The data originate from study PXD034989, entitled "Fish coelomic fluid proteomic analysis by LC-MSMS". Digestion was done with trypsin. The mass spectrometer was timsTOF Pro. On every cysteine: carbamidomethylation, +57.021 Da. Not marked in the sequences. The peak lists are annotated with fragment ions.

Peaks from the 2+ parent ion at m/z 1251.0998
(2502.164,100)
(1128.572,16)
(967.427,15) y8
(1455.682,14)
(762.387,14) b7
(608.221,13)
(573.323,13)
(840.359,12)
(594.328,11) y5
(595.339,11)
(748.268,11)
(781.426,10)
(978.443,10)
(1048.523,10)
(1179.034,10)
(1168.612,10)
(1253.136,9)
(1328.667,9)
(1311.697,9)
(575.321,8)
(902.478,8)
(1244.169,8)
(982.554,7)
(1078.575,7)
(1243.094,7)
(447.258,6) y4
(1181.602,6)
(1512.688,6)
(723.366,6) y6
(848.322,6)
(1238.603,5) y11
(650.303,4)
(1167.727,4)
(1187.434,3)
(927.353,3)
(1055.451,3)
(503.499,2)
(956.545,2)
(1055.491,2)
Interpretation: AMDLAFLLDGSEALSEDEFQATK
Estimated confidence: probable
Modified residues: none
Elemental formula: C109H169N25O40S
Mass error: +6.8 ppm
Intensity explained: 14%
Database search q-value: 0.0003
Protein match: von Willebrand factor (vwf, A0A8D0AKC3)
Neutral mass: 2500.185 Da